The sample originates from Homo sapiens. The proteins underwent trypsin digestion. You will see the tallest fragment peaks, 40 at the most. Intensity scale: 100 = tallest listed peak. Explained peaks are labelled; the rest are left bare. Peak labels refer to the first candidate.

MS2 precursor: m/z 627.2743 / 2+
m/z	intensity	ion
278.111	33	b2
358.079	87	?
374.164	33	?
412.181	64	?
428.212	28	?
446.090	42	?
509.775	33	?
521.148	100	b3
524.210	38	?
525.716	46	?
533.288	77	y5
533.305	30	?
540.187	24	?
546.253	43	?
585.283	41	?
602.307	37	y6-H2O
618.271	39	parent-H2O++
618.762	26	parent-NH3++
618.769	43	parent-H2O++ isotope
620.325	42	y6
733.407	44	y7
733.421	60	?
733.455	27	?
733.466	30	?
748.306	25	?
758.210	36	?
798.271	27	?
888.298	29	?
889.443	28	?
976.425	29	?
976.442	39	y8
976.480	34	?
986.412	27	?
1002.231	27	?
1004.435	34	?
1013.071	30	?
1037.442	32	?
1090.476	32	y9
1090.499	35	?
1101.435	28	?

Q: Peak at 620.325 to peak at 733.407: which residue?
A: The interval measures 113.082 and matches leucine or isoleucine (L/I), residue mass 113.084.

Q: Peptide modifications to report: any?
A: Yes, this peptide carries phosphorylation on Y3.

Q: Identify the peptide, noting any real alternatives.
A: YNY[Phospho]LSLDSAK
Probability correct: 99%